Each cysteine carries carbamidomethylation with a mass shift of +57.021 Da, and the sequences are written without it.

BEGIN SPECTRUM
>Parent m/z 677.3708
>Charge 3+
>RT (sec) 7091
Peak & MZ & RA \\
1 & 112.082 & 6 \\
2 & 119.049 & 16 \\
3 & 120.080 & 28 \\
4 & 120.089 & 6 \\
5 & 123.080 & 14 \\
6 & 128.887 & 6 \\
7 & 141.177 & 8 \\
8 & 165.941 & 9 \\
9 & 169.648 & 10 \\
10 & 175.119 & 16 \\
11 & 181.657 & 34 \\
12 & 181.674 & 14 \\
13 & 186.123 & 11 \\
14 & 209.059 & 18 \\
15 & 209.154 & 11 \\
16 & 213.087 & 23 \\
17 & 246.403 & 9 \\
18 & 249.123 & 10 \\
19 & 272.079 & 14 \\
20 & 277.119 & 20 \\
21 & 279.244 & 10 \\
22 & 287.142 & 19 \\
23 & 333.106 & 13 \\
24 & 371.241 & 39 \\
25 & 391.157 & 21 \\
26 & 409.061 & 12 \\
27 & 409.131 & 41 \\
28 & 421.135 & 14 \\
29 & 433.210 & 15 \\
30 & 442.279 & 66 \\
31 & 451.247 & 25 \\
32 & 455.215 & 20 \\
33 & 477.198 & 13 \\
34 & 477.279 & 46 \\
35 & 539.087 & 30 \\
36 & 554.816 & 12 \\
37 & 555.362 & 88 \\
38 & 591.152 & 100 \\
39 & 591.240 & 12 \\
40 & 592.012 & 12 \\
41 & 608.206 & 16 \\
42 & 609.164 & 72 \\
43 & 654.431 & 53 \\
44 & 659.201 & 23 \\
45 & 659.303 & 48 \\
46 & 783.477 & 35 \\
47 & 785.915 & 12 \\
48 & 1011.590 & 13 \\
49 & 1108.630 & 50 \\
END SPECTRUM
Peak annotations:
120.080: F immonium
175.119: y1
186.123: y3^2
249.123: a2
277.119: b2
371.241: y3
433.210: b4
442.279: y4
455.215: internal PDLE
554.816: y10^2
555.362: y5
654.431: y6
783.477: y7
1011.590: y9
1108.630: y10
Sequence: FEVGFASLAPDLEVLAPVR (99%)
Chemical formula: C95H148N22O27; Precursor error: +1.1 ppm; Matched intensity: 39%; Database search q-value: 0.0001; Species: Mycobacterium tuberculosis; Residues whose order the peaks leave open: F1-E2, V3-G4, F5-A9, D11-L12, P17-V18

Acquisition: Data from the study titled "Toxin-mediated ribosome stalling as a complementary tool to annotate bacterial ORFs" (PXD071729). The sample was taken from Mycobacterium tuberculosis H37Rv. Enzyme: trypsin. These spectra were measured on Orbitrap Eclipse.